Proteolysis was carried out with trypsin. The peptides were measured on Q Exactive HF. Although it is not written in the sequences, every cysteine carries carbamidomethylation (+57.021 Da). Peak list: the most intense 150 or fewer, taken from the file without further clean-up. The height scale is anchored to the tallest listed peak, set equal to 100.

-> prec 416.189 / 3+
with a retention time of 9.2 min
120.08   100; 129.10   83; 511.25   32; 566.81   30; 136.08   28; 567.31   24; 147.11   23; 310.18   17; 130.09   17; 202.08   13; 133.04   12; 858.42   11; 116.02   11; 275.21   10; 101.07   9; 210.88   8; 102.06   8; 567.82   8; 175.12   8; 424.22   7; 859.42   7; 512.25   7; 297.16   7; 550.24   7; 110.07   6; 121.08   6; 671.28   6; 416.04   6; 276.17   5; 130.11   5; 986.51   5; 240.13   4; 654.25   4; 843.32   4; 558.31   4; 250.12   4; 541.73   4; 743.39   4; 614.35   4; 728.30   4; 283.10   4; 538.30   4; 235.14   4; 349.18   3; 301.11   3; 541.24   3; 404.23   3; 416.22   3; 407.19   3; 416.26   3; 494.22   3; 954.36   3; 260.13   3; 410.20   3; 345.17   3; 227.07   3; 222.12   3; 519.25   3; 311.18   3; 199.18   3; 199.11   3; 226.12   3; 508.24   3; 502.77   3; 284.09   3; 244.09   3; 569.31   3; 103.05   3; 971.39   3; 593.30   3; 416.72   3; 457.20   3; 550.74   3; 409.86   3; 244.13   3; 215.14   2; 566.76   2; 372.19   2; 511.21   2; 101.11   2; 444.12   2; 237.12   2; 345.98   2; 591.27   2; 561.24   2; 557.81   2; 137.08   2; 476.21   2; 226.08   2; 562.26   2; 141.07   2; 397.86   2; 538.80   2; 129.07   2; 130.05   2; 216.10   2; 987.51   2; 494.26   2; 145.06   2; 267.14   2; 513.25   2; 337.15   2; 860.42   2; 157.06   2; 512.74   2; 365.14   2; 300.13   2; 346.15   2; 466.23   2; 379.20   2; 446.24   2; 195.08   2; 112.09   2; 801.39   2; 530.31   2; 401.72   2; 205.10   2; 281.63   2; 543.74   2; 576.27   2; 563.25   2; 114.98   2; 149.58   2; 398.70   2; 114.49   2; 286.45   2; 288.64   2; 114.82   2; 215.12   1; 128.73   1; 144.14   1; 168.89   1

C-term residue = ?
K, lysine.

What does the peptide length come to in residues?
Residues: 10.

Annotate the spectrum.
ion	m/z
y(1)+ +K	147.11
y(2)+ +Y	310.18
y(3)+ +N	424.22
y(4)+ +S	511.25
y(5)+ +C	671.28
y(6)+ +G	728.30
y(7)+ +D	843.32
y(8)+ +Q	971.39
y(9)++ +K	550.24
b(2)+ +FK	276.17
b(3)+ +Q	404.23
b(4)+ +D	519.25
b(4)++	260.13
b(5)+ +G	576.27
b(5)++	288.64
y(1)-H2O+	129.10
y(1)-NH3+	130.09
y(3)-NH3+	407.19
y(4)-NH3+	494.22
y(5)-NH3+	654.25
y(8)-NH3+	954.36
y(9)-H2O++	541.24
y(9)-NH3++	541.73
internal SN	202.08
internal QD-CO	216.10
internal QD	244.09
internal QDG	301.11
internal SNY	365.14
internal KQD	372.19
imm(Q)	101.07
imm(K)	101.11
imm(F)	120.08
imm(C(cam))	133.04
imm(Y)	136.08
imm(F) 13C	121.08
y(1)-H2O+ 13C	130.11
imm(Y) 13C	137.08
y(2)+ 13C	311.18
y(4)+ 13C	512.25
y(9)++ 13C	550.74

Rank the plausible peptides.
FKQDGCSNYK (firm, 99%)

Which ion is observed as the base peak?
What appears at m/z 120.08 is imm(F), namely the immonium ion of phenylalanine.